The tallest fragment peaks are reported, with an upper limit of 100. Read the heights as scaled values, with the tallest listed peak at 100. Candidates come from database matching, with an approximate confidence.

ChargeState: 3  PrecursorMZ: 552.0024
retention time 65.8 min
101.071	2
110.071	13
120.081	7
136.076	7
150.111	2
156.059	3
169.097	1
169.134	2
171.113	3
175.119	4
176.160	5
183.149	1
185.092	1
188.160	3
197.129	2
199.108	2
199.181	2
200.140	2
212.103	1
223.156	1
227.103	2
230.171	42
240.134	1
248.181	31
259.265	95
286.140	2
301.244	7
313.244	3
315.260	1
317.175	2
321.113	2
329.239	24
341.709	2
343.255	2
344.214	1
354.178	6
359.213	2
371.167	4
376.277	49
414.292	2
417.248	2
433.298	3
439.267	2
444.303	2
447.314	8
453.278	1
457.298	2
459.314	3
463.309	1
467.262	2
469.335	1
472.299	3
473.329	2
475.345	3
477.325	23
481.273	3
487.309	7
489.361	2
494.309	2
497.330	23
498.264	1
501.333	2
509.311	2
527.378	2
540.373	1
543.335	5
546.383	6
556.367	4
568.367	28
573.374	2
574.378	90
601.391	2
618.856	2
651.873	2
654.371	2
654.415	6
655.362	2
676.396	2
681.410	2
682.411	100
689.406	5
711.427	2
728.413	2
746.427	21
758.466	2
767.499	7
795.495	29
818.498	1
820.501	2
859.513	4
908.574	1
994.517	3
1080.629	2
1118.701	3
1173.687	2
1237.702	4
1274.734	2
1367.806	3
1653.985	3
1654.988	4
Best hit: (tmt)-VPAANLLGDPTK(tmt)
Confidence in the match: 0.99
Alternative assignments: none close
PTMs: a TMT 6/10/11-plex tag on the N-terminus and a TMT 6/10/11-plex tag on K12 | Precursor mass error: -0.8 ppm | Backbone bonds with an ion: 10 of 11 | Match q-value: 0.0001 | Species: Bacillus subtilis | Order taken from the database: P2-A3
Assigned peaks:
ion	m/z
internal PA	169.097
internal LG	171.113
internal PT	199.108
intact tag	230.171
internal PAA	240.134
internal LGD	286.140
a1	301.244
b1	329.239
internal PAAN	354.178
y1	376.277
y2-18	459.314
internal PAANL	467.262
a3	469.335
y2	477.325
b3	497.330
a4	540.373
y3-18	556.367
b4	568.367
y3	574.378
a5	654.415
b5	682.411
y4	689.406
y5-18	728.413
y5	746.427
a6	767.499
b6	795.495
y6	859.513
b7	908.574
b9	1080.629

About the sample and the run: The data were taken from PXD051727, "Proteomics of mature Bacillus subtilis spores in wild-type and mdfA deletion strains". Biological source: Bacillus subtilis PY79. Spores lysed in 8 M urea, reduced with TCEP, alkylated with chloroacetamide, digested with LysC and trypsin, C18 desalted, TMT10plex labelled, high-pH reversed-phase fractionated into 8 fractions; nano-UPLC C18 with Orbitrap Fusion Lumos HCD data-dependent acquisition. Experimental condition: strain: PY79; material: mature spores; extract: high pH reversed-phase peptide fraction; fraction: 6. Protein digestion was performed with trypsin.